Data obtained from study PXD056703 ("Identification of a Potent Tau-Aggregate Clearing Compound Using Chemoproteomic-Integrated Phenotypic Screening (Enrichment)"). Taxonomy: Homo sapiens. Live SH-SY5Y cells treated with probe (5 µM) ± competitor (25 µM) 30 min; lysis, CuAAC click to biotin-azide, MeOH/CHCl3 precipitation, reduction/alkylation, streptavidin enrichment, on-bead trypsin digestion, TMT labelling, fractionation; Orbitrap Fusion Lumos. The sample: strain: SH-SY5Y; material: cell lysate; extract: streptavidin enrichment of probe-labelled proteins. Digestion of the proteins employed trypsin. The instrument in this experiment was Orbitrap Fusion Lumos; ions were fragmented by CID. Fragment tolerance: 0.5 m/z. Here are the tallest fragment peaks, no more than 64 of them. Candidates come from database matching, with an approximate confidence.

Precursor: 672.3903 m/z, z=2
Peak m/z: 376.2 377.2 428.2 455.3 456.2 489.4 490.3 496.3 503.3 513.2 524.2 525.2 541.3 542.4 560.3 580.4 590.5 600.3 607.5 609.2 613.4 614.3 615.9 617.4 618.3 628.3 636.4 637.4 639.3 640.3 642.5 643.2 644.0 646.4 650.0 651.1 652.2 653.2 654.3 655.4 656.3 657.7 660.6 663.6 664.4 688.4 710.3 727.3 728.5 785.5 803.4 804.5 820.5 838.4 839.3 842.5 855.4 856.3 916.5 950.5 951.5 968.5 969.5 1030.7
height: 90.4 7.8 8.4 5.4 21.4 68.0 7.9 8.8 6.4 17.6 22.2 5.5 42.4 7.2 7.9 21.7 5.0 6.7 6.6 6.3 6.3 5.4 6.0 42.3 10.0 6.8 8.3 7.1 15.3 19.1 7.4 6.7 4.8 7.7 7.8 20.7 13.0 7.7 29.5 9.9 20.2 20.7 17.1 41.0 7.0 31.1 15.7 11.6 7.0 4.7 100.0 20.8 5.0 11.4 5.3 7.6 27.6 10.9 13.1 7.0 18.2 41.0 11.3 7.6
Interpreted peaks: 376.2 [y1], 377.2 [y1 iso1], 428.2 [b4], 489.4 [y2], 490.3 [y2 iso1], 524.2 [b5-NH3], 525.2 [b5-NH3 iso1], 541.3 [b5], 542.4 [b5 iso1], 580.4 [y8^2+], 615.9 [y9^2+], 617.4 [y3], 618.3 [y3 iso1], 628.3 [a6], 639.3 [b6-NH3], 656.3 [b6], 663.6 [precursor-H2O^2+], 688.4 [y4], 710.3 [b7-NH3], 727.3 [b7], 728.5 [b7 iso1], 785.5 [y5-H2O], 803.4 [y5], 804.5 [y5 iso1], 838.4 [b8-NH3], 839.3 [b8-NH3 iso1], 855.4 [b8], 856.3 [b8 iso1], 916.5 [y6], 950.5 [b9-H2O], 951.5 [b9-NH3], 968.5 [b9], 969.5 [b9 iso1], 1030.7 [y7]
Top hit: LAENIDAQLK(+229.16)
Estimated confidence: 99%
Alternative assignments: none in contention
Modifications: a TMT 6/10/11-plex tag on K10
Formula: C56[13C]4H103N14[15N]O19
Mass error: +0.1 ppm
Bonds covered: 9 of 9
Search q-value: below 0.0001
Protein's organism: Homo sapiens
Precursor neutral mass: 1342.766 Da
Order not fixed by the main ion series: none